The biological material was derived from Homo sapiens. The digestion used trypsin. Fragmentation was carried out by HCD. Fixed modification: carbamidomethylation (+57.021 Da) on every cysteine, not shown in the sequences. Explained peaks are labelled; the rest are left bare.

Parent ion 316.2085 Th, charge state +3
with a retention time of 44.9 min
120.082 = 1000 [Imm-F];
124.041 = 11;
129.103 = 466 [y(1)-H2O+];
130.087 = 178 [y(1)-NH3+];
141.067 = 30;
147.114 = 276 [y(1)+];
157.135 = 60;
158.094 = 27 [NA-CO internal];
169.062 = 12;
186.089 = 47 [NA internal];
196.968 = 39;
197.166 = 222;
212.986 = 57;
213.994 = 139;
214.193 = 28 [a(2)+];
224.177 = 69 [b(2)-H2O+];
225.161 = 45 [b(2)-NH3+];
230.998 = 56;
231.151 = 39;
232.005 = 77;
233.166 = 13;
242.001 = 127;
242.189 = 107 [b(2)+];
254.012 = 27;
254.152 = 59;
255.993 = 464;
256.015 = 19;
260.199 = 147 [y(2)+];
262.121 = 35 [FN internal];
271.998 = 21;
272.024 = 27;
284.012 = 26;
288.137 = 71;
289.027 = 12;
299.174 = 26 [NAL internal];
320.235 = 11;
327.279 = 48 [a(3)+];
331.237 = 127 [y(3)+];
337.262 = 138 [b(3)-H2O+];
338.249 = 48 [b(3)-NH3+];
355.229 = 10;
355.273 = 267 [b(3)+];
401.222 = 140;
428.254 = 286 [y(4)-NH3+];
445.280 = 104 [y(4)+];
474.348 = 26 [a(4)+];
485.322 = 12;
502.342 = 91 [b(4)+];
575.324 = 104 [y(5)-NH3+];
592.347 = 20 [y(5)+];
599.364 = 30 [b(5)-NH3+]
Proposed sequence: KLLFNALK
Probability correct: 99%
Close rivals: none
Modifications: none | Elemental formula: C46H79N11O10 | Calculated monoisotopic mass: 945.6011 Da | Precursor mass error: +2.7 ppm | Bonds covered: 6 of 7 | Neutral mass: 945.604 Da | Order not shown by the fragments: K1-L2